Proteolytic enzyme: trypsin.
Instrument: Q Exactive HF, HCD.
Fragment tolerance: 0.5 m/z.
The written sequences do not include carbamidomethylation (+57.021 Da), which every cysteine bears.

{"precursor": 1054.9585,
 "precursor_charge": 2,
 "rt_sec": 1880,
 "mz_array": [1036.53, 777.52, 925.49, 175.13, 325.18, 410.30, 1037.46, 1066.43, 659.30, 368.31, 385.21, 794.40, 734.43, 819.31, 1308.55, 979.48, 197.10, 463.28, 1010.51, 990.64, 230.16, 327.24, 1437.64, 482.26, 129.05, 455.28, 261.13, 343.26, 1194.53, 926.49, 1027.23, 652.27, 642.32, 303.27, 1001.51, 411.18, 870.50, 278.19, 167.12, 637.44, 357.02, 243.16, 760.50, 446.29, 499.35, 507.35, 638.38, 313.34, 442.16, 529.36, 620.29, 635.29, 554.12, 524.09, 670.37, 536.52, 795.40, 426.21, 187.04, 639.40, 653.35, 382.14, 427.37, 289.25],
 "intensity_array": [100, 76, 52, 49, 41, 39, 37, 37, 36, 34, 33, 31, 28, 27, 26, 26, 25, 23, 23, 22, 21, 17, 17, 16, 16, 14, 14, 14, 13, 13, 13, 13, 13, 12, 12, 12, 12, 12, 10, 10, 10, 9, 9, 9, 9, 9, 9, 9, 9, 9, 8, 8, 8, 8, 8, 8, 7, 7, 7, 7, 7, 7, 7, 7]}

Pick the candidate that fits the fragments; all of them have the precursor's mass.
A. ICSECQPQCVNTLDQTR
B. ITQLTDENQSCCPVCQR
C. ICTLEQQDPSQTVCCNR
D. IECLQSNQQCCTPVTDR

Choose B, ITQLTDENQSCCPVCQR. Totals of matched b and y ions: 2 for A, 11 for B, 2 for C and 2 for D.

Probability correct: 99%
Peak assignments: y1+ = 175.13 | b3-H2O+ = 325.18 | y8+ = 1066.43 | y5+ = 659.30 | y6+ = 819.31 | y10+ = 1308.55 | y7+ = 979.48 | b2-H2O+ = 197.10 | y3+ = 463.28 | y11+ = 1437.64 | b3+ = 343.26 | y9+ = 1194.53 | y5-NH3+ = 642.32 | y2+ = 303.27 | y3-NH3+ = 446.29 | a5+ = 529.36 | a2+ = 187.04